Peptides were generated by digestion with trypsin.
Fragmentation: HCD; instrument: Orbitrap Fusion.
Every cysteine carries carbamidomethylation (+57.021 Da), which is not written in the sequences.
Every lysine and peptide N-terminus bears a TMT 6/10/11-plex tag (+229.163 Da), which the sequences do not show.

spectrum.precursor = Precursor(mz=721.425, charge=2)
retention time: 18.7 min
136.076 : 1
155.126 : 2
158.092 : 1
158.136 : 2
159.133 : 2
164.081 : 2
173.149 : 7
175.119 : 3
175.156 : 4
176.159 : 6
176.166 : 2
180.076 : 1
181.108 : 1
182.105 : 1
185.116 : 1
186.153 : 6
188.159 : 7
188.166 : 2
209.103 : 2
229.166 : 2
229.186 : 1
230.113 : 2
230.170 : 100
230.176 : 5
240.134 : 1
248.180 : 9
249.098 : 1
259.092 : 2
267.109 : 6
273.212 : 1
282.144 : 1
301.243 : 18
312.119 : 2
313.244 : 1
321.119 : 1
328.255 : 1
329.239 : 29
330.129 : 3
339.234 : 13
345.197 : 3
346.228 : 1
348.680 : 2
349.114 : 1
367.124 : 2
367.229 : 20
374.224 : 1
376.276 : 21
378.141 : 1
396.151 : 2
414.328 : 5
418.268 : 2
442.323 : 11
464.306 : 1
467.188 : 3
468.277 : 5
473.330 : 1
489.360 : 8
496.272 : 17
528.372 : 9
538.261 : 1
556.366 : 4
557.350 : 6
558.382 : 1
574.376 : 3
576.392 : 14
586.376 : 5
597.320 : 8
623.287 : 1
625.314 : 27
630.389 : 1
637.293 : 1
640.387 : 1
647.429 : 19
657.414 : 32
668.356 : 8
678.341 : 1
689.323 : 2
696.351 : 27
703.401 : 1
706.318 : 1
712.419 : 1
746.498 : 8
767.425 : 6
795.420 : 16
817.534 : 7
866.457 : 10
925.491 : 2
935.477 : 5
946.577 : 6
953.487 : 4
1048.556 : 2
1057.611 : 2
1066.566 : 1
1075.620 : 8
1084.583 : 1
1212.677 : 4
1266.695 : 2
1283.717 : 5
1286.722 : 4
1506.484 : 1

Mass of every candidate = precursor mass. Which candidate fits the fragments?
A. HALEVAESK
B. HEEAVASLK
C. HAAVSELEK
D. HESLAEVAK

Answer B: HEEAVASLK. Matched b and y ions: 4 for A, 17 for B, 5 for C and 7 for D.

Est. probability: 99%
Identified fragments: 230.170 [tag ion] | 312.119 [internal-EEA-H2O] | 330.129 [internal-EEA] | 339.234 [a1] | 348.680 [b4++] | 367.229 [b1] | 376.276 [y1] | 468.277 [a2] | 489.360 [y2] | 496.272 [b2] | 558.382 [y3-H2O] | 576.392 [y3] | 597.320 [a3] | 625.314 [b3] | 647.429 [y4] | 668.356 [a4] | 678.341 [b4-H2O] | 696.351 [b4] | 712.419 [prec-H2O++] | 746.498 [y5] | 767.425 [a5] | 795.420 [b5] | 817.534 [y6] | 866.457 [b6] | 925.491 [a7] | 935.477 [b7-H2O] | 946.577 [y7] | 953.487 [b7] | 1048.556 [b8-H2O] | 1057.611 [y8-H2O] | 1066.566 [b8] | 1075.620 [y8]